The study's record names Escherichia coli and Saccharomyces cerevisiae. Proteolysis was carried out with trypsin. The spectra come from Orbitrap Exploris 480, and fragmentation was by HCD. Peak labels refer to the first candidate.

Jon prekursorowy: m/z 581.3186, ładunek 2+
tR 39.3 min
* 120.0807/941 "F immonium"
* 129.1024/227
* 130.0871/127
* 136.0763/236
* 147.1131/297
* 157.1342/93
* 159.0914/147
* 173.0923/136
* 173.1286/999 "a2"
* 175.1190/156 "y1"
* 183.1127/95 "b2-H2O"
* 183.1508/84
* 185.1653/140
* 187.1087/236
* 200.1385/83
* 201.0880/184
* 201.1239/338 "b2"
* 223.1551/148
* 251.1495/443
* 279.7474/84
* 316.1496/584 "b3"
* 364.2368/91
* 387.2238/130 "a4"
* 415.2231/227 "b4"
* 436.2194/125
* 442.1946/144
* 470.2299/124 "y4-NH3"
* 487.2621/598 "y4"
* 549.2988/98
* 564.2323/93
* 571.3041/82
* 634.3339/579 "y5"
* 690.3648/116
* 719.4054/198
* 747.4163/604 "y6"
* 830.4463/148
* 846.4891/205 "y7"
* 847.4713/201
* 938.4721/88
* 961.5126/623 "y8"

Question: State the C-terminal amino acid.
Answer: It is arginine (R).

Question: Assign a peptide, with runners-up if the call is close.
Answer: SIDVLFPSQR
Probability correct: 99%

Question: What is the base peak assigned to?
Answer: The signal at m/z 173.1286 corresponds to a2, namely the first 2 residues (SI), charge 1+, minus CO.

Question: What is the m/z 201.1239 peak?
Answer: Identity of m/z 201.1239: b2 - the first 2 residues (SI), charge 1+.